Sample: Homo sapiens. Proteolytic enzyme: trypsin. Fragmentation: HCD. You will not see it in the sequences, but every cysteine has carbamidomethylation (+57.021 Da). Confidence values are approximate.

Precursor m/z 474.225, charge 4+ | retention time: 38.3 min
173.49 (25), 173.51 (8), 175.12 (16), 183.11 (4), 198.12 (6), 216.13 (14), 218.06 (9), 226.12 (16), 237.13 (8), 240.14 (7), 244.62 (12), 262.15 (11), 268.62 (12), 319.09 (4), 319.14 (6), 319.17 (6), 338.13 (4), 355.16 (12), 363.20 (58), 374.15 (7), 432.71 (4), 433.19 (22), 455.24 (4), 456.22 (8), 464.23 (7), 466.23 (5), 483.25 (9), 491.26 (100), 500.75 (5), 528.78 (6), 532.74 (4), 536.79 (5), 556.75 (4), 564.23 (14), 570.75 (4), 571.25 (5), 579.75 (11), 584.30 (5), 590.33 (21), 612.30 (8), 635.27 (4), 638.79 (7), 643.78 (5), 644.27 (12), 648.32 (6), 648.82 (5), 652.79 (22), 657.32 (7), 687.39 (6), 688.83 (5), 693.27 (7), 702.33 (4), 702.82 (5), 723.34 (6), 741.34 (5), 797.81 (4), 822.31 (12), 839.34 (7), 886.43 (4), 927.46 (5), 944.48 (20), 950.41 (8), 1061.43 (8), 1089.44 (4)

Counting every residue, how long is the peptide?
It contains 16 residues.

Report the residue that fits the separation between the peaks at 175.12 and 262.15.
Observed difference: 87.03. Matching residue: serine (S). Residue mass: 87.03.

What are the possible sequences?
SKGCMEEKPQEVQTSR
Confidence in the match: 99%
Close rivals: none

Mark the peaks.
m/z 175.12: y1
m/z 198.12: b2-H2O
m/z 216.13: b2
m/z 218.06: internal GC
m/z 226.12: internal PQ
m/z 237.13: y4-H2O(2+)
m/z 262.15: y2
m/z 338.13: b6-H2O(2+)
m/z 355.16: internal PQE
m/z 363.20: y3
m/z 433.19: b4
m/z 464.23: y8-NH3(2+)
m/z 483.25: internal EKPQ
m/z 491.26: y4
m/z 536.79: y9(2+)
m/z 564.23: b5
m/z 579.75: b10-NH3(2+)
m/z 590.33: y5
m/z 643.78: b11-H2O(2+)
m/z 644.27: b11-NH3(2+)
m/z 652.79: b11(2+)
m/z 657.32: y11-NH3(2+)
m/z 693.27: b6
m/z 822.31: b7
m/z 927.46: y8-NH3
m/z 944.48: y8
m/z 950.41: b8

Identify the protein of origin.
NAD-dependent protein deacetylase sirtuin-1 (SIRT1, Q96EB6), residues 571 to 586.

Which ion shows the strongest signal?
The identity of the m/z 491.26 peak is y4: the last 4 residues (QTSR), charge 1+.